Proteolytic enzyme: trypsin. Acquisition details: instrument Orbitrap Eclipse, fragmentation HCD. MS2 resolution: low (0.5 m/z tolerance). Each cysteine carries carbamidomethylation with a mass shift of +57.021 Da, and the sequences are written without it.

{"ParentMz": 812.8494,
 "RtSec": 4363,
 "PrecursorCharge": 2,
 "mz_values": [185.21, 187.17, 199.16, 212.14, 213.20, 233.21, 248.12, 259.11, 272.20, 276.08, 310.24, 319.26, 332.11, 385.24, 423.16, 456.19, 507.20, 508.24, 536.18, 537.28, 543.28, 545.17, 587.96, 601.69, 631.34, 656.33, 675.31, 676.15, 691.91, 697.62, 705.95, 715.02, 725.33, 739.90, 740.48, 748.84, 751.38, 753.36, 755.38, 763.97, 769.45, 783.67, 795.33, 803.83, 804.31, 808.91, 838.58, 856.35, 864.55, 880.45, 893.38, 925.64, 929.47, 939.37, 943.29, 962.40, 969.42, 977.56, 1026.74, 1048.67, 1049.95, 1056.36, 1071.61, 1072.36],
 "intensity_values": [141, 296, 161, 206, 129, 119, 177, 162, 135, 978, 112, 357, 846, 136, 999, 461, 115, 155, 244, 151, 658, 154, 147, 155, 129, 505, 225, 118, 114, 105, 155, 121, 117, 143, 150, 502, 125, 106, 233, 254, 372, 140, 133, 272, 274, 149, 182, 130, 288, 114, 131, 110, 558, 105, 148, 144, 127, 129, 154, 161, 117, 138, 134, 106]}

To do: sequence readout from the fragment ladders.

The precursor ion at m/z 812.8494 carries charge 2+, so its neutral mass is 1623.684 Da.

y ladder as read from the C-terminus, with water plus a proton (19.018) as the base:
y 319.26: +300.24 = possibly H + Y, or N + W (order not shown)
y 456.19: +136.93 = H
y 543.28: +87.09 = S
y 656.33: +113.05 = L/I
y 769.45: +113.12 = L/I
y 929.47: +160.02 = C(+57.02)
The last y ion falls 695.22 short of MH+, which corresponds to an open gap

b series read N-terminus first; origin at a proton (1.007):
b2 276.08: +275.07 = possibly C(+57.02) + D, or F + K/Q, or K/Q + M(+15.99) (order not shown)
b3 423.16: +147.08 = F
b4 536.18: +113.02 = L/I
b6 856.35: +320.17 = a mass that would fit C(+57.02) + C(+57.02)
b7 969.42: +113.07 = L/I

Given the precursor mass, the b ion at 536.18 and the y ion at 929.47 break bonds that are 160.05 apart: C(+57.02)

Reading, N- to C-terminus: <gap 275.07>FLCCLLSH<gap 300.24> (unresolved stretches are given as masses). L = Leu or Ile.

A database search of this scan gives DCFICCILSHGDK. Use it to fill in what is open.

The gap of 275.07 is DC[+57.0215], calculated 275.058.
The gap of 300.24 is GDK, calculated 300.143.
Whole peptide: calculated 1623.684 Da, measured 1623.684.

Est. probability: 99%
Fragment assignments: 319.26 (y3) | 456.19 (y4) | 543.28 (y5) | 656.33 (y6) | 769.45 (y7) | 385.24 (y7^2+) | 929.47 (y8) | 675.31 (y11^2+) | 755.38 (y12^2+) | 276.08 (b2) | 423.16 (b3) | 536.18 (b4) | 856.35 (b6) | 969.42 (b7) | 751.38 (y7-H2O) | 248.12 (a2) | 508.24 (a4) | 803.83 (precursor-H2O^2+)